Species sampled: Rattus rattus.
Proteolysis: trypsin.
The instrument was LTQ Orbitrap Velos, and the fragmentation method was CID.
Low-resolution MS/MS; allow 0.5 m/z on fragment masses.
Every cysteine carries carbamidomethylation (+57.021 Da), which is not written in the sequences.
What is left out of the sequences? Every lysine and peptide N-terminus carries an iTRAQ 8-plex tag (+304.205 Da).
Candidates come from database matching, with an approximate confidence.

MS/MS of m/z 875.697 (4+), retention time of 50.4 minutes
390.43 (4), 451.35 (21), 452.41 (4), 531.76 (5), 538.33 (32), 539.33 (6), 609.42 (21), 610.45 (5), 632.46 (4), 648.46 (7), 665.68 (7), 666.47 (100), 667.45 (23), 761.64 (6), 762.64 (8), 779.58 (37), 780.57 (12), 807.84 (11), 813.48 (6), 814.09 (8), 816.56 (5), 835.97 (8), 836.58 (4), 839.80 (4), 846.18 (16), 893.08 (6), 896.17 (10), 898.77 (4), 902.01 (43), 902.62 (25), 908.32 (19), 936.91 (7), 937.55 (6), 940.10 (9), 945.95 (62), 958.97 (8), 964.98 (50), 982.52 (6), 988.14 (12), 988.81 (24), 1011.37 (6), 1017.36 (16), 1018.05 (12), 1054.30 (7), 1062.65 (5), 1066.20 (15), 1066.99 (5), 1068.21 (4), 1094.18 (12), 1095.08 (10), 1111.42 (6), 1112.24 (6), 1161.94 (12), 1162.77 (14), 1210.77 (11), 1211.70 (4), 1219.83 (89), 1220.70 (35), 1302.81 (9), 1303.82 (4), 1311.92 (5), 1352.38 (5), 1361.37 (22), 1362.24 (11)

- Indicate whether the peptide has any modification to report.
  Yes. Modification(s): oxidation on M9 and oxidation on M13.

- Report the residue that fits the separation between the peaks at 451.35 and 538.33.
  The gap is 86.98, which matches serine (S), residue mass 87.03.

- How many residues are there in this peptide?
  It has 24 residues.

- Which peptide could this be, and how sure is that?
  LVDAICDKM[Oxidation]SDSM[Oxidation]DTDPSVLGASK
Confidence in the match: very strong, 99%
Other candidates: none close

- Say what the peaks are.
  666.47 y4; 1219.83 b16 2+; 779.58 y5; 538.33 y2; 667.45 y4 iso1; 1361.37 b19 2+; 451.35 y1; 609.42 y3; 780.57 y5 iso1; 1161.94 b15 2+; 1210.77 b16-H2O 2+; 1302.81 b18-H2O 2+; 835.97 b9 2+; 648.46 y4-H2O; 539.33 y2 iso1; 816.56 b5; 1062.65 y8; 610.45 y3 iso1; 452.41 y1 iso1; 632.46 b3

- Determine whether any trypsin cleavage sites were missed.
  Yes; the enzyme missed 1, after K8.

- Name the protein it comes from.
  Ras-related protein Rab-3B (Rab3b, Q63941, Rattus norvegicus), residues 179 to 202.

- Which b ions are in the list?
  b3, b5, b9, b15, b16 and b19.